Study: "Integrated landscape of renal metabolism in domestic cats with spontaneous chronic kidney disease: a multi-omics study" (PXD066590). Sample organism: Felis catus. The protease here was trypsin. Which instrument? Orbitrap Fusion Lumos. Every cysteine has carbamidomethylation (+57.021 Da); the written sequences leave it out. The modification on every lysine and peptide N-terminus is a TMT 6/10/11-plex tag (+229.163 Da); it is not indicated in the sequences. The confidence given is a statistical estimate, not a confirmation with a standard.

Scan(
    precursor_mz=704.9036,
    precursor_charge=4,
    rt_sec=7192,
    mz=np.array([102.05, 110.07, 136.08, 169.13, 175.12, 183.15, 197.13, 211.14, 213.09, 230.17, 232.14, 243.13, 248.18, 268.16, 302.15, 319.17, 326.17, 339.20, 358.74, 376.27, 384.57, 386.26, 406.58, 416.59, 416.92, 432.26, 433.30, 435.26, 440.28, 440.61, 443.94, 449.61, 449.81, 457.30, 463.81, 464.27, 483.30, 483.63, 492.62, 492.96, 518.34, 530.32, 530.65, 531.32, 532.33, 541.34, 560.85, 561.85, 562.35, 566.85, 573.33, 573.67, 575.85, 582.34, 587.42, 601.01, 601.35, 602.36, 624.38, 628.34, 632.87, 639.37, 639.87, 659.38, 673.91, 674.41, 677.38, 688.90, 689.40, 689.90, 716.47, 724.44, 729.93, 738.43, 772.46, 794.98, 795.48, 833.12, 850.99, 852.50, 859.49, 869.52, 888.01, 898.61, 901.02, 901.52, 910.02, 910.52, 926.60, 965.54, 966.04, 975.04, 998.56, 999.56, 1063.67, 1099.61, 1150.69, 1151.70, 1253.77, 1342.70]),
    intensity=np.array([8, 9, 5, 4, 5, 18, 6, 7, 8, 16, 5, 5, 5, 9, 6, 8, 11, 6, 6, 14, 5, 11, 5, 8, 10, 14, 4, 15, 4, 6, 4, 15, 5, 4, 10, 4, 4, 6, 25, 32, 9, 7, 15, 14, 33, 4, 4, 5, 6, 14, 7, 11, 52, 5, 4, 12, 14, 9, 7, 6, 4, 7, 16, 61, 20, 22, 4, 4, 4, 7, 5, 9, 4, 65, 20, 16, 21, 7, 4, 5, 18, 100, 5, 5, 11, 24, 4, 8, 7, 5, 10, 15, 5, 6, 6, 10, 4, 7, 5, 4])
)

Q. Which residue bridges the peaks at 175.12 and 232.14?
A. Taking the difference yields 57.02, in agreement with glycine (G), residue mass 57.02.

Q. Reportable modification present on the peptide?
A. No, none.

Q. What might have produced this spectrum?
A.
  KEPLHSPVELETEPLGAVLSGR: confident, 99%

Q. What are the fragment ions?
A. 102.05: imm. E | 110.07: imm. H | 169.13: internal PV-CO | 175.12: y1 | 183.15: internal PL-CO | 197.13: internal PV | 211.14: internal PL | 230.17: whole tag | 232.14: y2 | 243.13: internal EL | 268.16: internal PLG | 302.15: y3-NH3 | 319.17: y3 | 326.17: internal PVE | 339.20: internal PLGA | 358.74: b2 2+ | 416.59: b7 3+ | 416.92: b7 3+ isotope | 432.26: y4 | 435.26: y9 2+ | 449.61: b8 3+ | 463.81: b4 2+ | 492.62: b9 3+ | 492.96: b9 3+ isotope | 530.32: b10 3+ | 531.32: y5 | 532.33: b5 2+ | 566.85: b6-H2O 2+ | 573.33: b11 3+ | 573.67: b11 3+ isotope | 575.85: b6 2+ | 587.42: b1 | 602.36: y6 | 624.38: b7 2+ | 659.38: y7 | 673.91: b8 2+ | 674.41: b8 2+ isotope | 716.47: b2 | 729.93: b9-NH3 2+ | 738.43: b9 2+ | 772.46: y8 | 794.98: b10 2+ | 795.48: b10 2+ isotope | 850.99: b11-NH3 2+ | 859.49: b11 2+ | 869.52: y9 | 898.61: a4 | 901.02: b12-H2O 2+ | 901.52: b12-H2O 2+ isotope | 910.02: b12 2+ | 910.52: b12 2+ isotope | 926.60: b4 | 965.54: b13-H2O 2+ | 966.04: b13-NH3 2+ | 998.56: y10 | 999.56: y10 isotope | 1063.67: b5 | 1099.61: y11 | 1150.69: b6

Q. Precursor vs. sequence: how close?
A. Theory gives m/z 704.9035; the error is then +0.1 ppm.

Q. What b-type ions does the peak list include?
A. b1, b2, b4, b5, b6, b7, b8, b9, b10, b11 and b12.

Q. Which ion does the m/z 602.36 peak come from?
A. The peak at m/z 602.36 belongs to y6, i.e. the last 6 residues (AVLSGR), charge 1+.

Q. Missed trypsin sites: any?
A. Count: 1. Location: after K1.